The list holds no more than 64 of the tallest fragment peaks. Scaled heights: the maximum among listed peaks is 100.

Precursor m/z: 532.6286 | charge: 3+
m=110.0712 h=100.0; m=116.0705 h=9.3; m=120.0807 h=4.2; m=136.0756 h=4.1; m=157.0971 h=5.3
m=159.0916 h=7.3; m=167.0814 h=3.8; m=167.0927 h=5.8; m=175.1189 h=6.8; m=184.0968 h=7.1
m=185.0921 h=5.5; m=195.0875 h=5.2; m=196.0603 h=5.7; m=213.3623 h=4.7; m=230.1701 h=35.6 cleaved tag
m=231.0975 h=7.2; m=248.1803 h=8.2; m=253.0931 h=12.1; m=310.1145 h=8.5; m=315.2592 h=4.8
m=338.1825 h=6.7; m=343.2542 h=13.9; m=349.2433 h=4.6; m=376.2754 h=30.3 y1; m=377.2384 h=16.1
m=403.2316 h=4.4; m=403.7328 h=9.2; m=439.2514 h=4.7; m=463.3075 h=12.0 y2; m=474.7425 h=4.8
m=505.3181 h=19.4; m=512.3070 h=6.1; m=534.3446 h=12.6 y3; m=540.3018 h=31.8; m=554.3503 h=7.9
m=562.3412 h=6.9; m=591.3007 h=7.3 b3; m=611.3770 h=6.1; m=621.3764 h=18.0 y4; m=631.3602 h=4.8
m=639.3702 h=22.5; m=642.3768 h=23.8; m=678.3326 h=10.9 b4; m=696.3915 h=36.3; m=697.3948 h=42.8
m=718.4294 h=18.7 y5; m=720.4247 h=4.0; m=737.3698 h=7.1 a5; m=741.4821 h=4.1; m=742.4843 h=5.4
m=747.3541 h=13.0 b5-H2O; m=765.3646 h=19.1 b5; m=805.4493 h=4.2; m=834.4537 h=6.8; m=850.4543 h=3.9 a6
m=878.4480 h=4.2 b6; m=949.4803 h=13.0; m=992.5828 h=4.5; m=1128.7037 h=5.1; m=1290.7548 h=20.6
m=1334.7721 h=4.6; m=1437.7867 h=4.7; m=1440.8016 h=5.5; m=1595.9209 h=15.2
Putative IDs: {"[+229.1629]-MTESSLPSASK[+229.1629]": "99%"}
Elemental formula: C62[13C]8H120N14[15N]2O23S
Precursor mass error: -0.1 ppm
Backbone bonds with an ion: 8 of 10
Protein: Myosin-11 (MYH11, P35749)
Location: 634-644
Measured neutral mass: 1594.864 Da

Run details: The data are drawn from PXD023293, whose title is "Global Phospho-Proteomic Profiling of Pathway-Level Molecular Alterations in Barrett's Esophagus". The specimen is from Homo sapiens. The sample: material: esophageal biopsy; multiplexed: Barrett's esophagus, paired adjacent normal and non-Barrett's control biopsies. Protein cleavage by trypsin. Run on Q Exactive HF-X. Fragment m/z values are singly charged equivalents where a charge could be assigned, and as recorded otherwise.